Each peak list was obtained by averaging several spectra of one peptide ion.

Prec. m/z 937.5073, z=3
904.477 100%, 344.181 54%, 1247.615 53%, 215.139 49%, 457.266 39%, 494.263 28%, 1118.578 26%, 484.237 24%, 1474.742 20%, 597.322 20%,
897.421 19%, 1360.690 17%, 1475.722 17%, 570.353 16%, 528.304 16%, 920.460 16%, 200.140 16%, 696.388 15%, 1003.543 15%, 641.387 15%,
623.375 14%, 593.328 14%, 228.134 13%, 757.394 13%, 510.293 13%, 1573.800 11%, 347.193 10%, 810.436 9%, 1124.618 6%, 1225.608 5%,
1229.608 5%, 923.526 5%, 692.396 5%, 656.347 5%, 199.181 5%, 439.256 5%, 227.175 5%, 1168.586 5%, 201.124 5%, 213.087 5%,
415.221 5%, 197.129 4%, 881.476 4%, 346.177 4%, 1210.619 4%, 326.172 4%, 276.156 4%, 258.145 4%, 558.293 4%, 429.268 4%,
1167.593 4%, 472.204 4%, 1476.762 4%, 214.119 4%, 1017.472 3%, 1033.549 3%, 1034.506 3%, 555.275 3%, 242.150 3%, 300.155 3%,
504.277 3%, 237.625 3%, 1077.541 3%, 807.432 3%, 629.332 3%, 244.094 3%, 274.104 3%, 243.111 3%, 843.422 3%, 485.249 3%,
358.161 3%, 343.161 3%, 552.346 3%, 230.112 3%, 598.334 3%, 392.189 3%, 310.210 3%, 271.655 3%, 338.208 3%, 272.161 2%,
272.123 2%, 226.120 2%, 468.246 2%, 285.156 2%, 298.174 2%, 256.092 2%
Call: TIEIIAPLSGEIVNIEDVPDVVFAEK
How sure: 99%
Modifications: none
Molecular formula: C128H208N28O42
Intensity explained: 76%
Bond coverage: 19 of 25
Taxon: Escherichia coli
Peaks accounted for:
197.13,b2-18
199.18,int(II-28)
200.14,int(NI-28)
201.12,int(LS)
213.09,int(PD)
214.12,int(VN)
215.14,b2
227.18,int(II)
228.13,int(NI)
256.09,int(SGE-18)
258.15,y2-18
274.10,int(SGE)
276.16,y2
298.17,int(PLS)
300.16,int(GEI)
326.17,b3-18
344.18,b3
347.19,y3
358.16,int(IED)
429.27,a4
439.26,b4-18
457.27,b4
472.20,int(NIED)
484.24,int(PLSGE)
485.25,int(PLSGE) iso1
494.26,y4
552.35,b5-18
558.29,int(PDVVF)
570.35,b5
593.33,y5
597.32,int(PLSGEI)
598.33,int(PLSGEI) iso1
623.38,b6-18
629.33,int(PDVVFA)
641.39,b6
692.40,y6
807.43,y7
904.48,y8
1003.54,y9
1118.58,y10
1124.62,b11
1229.61,y11-18
1247.62,y11
1360.69,y12
1474.74,y13
1475.72,y13 iso1
1573.80,y14

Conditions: The sample under study is from Escherichia coli. The method of fragmentation was HCD.